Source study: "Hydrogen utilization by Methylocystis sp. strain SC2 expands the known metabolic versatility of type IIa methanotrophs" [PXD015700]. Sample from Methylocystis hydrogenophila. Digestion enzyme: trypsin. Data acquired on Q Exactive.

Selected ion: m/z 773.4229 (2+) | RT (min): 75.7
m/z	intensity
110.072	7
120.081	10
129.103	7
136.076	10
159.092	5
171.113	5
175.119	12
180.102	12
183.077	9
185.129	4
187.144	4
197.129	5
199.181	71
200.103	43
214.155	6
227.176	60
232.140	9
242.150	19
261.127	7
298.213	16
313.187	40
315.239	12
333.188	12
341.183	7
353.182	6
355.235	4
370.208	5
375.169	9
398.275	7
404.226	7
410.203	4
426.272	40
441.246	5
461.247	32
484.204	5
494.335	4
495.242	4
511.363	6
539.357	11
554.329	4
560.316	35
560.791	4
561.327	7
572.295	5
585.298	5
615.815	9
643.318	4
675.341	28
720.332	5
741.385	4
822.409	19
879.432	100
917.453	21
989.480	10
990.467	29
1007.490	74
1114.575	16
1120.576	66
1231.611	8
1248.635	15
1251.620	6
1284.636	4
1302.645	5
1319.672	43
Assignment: IIAQLQGFDVGATGR
Assignment confidence: 99%
PTMs: none
Elemental formula: C68H112N20O21
Bonds covered: 13 of 14
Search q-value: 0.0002
Assigned peaks:
175.119 → y1
232.140 → y2
333.188 → y3
404.226 → y4
461.247 → y5
560.316 → y6
675.341 → y7
822.409 → y8
879.432 → y9
1007.490 → y10
1120.576 → y11
560.791 → y11^2+
1248.635 → y12
1319.672 → y13
227.176 → b2
298.213 → b3
426.272 → b4
539.357 → b5
989.480 → y10-H2O
990.467 → y10-NH3
495.242 → y10-H2O^2+
1231.611 → y12-NH3
615.815 → y12-H2O^2+
1302.645 → y13-NH3
199.181 → a2
398.275 → a4
511.363 → a5
185.129 → internal-IA
200.103 → internal-AQ
214.155 → internal-QL-CO
242.150 → internal-QL
313.187 → internal-IAQ
370.208 → internal-QLQ
441.246 → internal-AQLQ
120.081 → immonium F